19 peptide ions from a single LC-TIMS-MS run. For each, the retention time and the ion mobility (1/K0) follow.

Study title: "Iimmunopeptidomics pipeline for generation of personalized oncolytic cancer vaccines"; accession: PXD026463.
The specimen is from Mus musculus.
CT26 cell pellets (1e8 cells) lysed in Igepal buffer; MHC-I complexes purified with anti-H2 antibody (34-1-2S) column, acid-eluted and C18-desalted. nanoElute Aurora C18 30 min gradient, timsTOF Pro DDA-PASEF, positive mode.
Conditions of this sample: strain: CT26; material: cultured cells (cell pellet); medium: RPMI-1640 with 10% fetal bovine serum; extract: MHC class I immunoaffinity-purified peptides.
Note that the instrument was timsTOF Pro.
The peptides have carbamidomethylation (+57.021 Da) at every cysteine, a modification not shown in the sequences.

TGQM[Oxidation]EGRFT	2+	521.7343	4.0	0.836
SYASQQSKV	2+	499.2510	2.2	0.821
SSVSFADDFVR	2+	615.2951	20.7	0.939
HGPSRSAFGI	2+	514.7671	12.2	0.864
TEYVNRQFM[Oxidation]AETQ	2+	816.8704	14.3	1.062
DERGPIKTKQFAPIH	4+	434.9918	14.7	0.821
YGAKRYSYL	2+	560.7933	11.7	0.931
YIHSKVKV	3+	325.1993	8.7	0.697
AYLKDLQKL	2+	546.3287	16.9	0.922
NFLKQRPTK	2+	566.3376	11.3	0.919
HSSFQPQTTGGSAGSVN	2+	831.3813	11.9	1.082
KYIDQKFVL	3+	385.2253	19.5	0.749
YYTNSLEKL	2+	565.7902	17.0	0.913
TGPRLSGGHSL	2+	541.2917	10.4	0.898
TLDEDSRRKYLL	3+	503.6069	14.0	0.808
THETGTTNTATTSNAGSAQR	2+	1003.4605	3.5	1.171
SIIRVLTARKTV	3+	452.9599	16.3	0.782
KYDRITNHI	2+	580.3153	10.0	0.921
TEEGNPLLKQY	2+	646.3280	17.1	0.946